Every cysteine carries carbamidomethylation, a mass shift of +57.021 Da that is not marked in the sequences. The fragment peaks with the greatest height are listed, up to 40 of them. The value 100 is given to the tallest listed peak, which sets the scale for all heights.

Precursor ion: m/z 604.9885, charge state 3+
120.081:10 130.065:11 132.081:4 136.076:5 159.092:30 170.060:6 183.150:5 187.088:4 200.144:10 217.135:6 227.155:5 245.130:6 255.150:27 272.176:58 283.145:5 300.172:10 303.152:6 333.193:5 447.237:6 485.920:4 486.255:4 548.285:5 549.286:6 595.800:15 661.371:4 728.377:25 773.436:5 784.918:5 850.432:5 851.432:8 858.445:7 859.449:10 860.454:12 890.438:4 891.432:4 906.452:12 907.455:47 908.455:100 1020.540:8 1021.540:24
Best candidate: FPLPEDLAEAIKDAQR - low
Observed mass: 1811.944 Da
Peak annotations: 728.377: y13++, 485.920: y13+++, 784.918: y14++ +L, 245.130: b2 +FP, 300.172: y5-H2O++, 217.135: a2, 120.081: imm. F, 486.255: y13+++ isotope

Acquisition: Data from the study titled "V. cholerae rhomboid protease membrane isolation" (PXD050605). Biological source: Vibrio cholerae O1 biovar El Tor str. N16961. Conditions of this sample: strain: N16961; material: membrane fraction; fraction: gel band 10. enzyme=trypsin. Data acquired on Orbitrap Fusion Lumos.